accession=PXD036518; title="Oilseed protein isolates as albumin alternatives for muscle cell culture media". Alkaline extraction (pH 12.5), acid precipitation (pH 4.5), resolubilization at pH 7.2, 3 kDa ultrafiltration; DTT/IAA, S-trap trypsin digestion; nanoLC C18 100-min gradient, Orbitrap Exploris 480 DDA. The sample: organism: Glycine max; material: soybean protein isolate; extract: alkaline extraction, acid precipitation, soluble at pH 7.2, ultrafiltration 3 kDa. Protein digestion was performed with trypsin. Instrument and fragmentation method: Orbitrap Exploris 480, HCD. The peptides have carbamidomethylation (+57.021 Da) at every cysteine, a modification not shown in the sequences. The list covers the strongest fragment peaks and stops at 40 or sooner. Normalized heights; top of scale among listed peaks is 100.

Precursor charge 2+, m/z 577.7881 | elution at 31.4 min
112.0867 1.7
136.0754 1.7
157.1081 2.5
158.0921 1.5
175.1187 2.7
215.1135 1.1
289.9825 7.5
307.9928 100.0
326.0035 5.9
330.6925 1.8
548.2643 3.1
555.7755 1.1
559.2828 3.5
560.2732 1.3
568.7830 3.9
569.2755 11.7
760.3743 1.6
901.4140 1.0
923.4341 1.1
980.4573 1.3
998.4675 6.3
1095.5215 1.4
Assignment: RPTFSNGYGR
Confidence: 99%
Competing matches: none close
Error: -1.0 ppm
Matched intensity: 23%
Bonds covered: 5 of 9
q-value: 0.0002
Measured neutral mass: 1153.562 Da
Assignments: 112.0867 [immonium R-NH3]; 136.0754 [immonium Y]; 157.1081 [y1-H2O]; 158.0921 [y1-NH3]; 175.1187 [y1]; 215.1135 [y2-NH3]; 568.7830 [parent-H2O++]; 569.2755 [parent-NH3++]; 760.3743 [b7]; 901.4140 [y8]; 923.4341 [b8]; 980.4573 [b9]; 998.4675 [y9]